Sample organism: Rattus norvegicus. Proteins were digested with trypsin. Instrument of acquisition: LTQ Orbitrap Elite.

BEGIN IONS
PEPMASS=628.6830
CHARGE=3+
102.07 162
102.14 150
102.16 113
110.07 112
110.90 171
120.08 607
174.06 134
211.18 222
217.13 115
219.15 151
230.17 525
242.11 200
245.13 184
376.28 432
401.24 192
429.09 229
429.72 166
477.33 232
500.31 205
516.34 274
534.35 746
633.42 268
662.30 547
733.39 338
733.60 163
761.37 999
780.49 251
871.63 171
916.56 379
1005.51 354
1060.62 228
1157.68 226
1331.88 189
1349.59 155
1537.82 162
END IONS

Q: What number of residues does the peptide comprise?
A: Peptide length = 13 residues.

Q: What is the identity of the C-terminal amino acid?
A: K, that is, lysine.

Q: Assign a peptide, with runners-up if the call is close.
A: [TMT6plex]-EDGMVPFVFVGTK[TMT6plex]
Match confidence: secure, 99%

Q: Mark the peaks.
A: 376.28 -> y1 | 477.33 -> y2 | 534.35 -> y3 | 633.42 -> y4 | 780.49 -> y5 | 662.30 -> b4 | 761.37 -> b5 | 1005.51 -> b7 | 516.34 -> y3-H2O | 217.13 -> internal PF-CO | 245.13 -> internal PF | 120.08 -> F immonium | 230.17 -> tag ion

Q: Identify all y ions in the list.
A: y1, y2, y3, y4 and y5.

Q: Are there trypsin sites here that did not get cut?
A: No, none.

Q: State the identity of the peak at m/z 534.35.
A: Peak m/z 534.35 -> y3: the last 3 residues (GTK), charge 1+.